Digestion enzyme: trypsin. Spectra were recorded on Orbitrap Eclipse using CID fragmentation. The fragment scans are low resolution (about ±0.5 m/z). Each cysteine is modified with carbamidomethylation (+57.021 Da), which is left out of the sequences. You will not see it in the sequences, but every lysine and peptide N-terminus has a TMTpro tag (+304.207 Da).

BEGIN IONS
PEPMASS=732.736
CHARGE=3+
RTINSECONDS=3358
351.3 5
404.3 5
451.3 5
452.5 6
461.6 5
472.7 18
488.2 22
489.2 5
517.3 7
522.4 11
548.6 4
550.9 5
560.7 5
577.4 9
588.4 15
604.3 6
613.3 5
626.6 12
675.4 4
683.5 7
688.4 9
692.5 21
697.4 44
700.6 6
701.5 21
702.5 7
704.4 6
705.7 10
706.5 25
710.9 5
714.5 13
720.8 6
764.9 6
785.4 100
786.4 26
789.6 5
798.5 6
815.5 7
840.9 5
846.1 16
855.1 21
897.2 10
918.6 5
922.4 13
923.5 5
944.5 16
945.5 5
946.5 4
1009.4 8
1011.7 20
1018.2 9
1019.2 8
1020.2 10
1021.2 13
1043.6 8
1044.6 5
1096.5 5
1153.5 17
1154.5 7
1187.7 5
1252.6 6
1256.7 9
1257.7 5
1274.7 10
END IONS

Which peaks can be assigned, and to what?
y4 at 488.2 | y6 +SL at 688.4 | y7 +P at 785.4 | y8 +H at 922.4 | y9 +S at 1009.4 | y10 +S at 1096.5 | y11 +G at 1153.5 | y11++ at 577.4 | y12 +V at 1252.6 | y12++ at 626.6 | y17++ at 897.2 | b1 +V at 404.3 | b2 +I at 517.3 | b3 +A at 588.4 | b4 +I at 701.5 | b5 +N at 815.5 | b6 +E at 944.5 | b6++ at 472.7 | b7 +V at 1043.6 | b7++ at 522.4 | b9 +GS at 1187.7 | b10 +S at 1274.7 | b11++ +H at 706.5 | b14++ +PSL at 855.1 | b17++ +PSE at 1011.7 | b4-H2O at 683.5 | b11-H2O++ at 697.4 | b14-H2O++ at 846.1 | y4 isotope at 489.2 | b4 isotope at 702.5 | y7 isotope at 786.4 | y8 isotope at 923.5 | b6 isotope at 945.5 | b7 isotope at 1044.6 | y11 isotope at 1154.5

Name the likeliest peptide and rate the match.
  VIAINEVGSSHPSLPSER | secure

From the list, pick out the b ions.
b1, b2, b3, b4, b5, b6, b7, b9, b10, b11, b14 and b17.

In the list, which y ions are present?
y4, y6, y7, y8, y9, y10, y11, y12 and y17.

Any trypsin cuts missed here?
Count: 0.

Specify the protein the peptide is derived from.
Neurofascin (NFASC, O94856), residues 702 to 719.